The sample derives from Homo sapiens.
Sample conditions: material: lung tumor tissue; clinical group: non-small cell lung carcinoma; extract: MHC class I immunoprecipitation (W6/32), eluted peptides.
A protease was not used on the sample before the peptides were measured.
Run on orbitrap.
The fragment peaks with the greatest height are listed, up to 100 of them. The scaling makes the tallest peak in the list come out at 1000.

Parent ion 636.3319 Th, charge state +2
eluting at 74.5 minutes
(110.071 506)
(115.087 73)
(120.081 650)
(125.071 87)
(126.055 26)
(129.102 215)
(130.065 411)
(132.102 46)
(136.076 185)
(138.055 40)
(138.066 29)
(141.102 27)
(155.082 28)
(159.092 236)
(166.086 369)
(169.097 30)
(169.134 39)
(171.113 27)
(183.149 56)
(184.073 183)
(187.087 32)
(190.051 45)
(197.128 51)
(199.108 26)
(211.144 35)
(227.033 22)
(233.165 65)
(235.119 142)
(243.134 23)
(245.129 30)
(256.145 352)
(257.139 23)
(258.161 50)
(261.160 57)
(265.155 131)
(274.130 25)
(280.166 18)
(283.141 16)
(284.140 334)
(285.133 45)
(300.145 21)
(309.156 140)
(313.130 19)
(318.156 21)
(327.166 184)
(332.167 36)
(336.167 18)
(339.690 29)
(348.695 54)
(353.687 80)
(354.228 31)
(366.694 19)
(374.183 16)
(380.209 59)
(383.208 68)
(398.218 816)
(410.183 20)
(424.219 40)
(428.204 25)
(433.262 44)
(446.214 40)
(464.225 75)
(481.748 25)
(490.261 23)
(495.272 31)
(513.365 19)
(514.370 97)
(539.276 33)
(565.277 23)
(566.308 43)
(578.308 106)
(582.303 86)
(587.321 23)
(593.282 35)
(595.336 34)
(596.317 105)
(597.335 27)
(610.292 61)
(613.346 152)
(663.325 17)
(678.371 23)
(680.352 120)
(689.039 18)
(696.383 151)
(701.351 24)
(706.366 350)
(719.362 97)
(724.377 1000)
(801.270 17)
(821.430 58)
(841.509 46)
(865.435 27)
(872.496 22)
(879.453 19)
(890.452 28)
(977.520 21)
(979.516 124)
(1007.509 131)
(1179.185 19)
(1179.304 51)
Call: IFHPTQPWVF
Confidence: secure, 99%
Alternatives: none
Modifications: none
Elemental formula: C65H86N14O13
Calculated monoisotopic mass: 1270.6499 Da
Mass error: -0.5 ppm
Cleavages seen: 8 of 9
Species: Homo sapiens
Order not shown by the fragments: I1-F2
Identified fragments:
110.071,H immonium
120.081,F immonium
159.092,W immonium
166.086,y1
171.113,int PT-CO
199.108,int PT
233.165,a2
235.119,int HP
256.145,int PW-CO
257.139,int FH-CO
261.160,b2
265.155,y2
284.140,int PW
285.133,int FH
309.156,int PTQ-H2O
318.156,int HPT-H2O
327.166,int PTQ
336.167,int HPT
353.687,b6-H2O++
380.209,b3-H2O
383.208,int PWV
398.218,b3
424.219,int PTQP
464.225,int HPTQ
495.272,b4
578.308,b5-H2O
596.317,b5
696.383,a6
706.366,b6-H2O
724.377,b6
821.430,b7
979.516,a8
1007.509,b8